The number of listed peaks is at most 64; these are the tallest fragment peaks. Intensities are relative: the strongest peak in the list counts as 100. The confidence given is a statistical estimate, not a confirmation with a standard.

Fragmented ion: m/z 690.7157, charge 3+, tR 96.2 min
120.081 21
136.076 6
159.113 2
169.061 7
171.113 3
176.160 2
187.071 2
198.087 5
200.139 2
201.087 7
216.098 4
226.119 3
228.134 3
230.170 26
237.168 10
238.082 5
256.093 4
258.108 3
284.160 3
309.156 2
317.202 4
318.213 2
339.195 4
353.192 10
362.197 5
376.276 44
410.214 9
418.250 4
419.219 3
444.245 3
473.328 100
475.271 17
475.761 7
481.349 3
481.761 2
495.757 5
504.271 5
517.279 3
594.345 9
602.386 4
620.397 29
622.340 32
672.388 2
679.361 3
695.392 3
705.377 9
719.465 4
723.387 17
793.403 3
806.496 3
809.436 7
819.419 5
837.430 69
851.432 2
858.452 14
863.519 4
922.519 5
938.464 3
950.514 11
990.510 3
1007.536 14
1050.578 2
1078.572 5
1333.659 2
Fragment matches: 120.081 = immonium F; 169.061 = int EG-H2O; 171.113 = int LG; 187.071 = int EG; 198.087 = int TN-H2O; 200.139 = int NL-CO; 201.087 = int AE; 216.098 = int TN; 228.134 = int NL; 230.170 = cleaved tag; 237.168 = y2++; 258.108 = int GAE; 317.202 = b1; 376.276 = y1; 418.250 = b2; 473.328 = y2; 475.271 = b3; 594.345 = a4; 602.386 = y3-H2O; 620.397 = y3; 622.340 = b4; 695.392 = a5; 705.377 = b5-H2O; 719.465 = y4; 723.387 = b5; 806.496 = y5; 809.436 = a6; 819.419 = b6-H2O; 837.430 = b6; 863.519 = y6; 922.519 = a7; 950.514 = b7; 990.510 = b8-NH3; 1007.536 = b8; 1050.578 = a9; 1078.572 = b9; 1333.659 = b12-H2O
ID: (+229.16)-STGFTNLGAEGSVFPK(+229.16) - 99%
Modifications: a TMT 6/10/11-plex tag on the N-terminus and a TMT 6/10/11-plex tag on K16
Precursor mass error: +2.6 ppm
Share of listed intensity explained: 81%
Bonds covered: 15 of 15
Species: Homo sapiens
Measured neutral mass: 2069.125 Da
Order not shown by the fragments: none

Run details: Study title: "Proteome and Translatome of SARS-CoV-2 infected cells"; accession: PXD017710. Species: Homo sapiens. Sample conditions: run type: fraction series; material: cells; fraction: 6. The proteins underwent trypsin digestion. Spectra were recorded on Q Exactive HF using HCD fragmentation.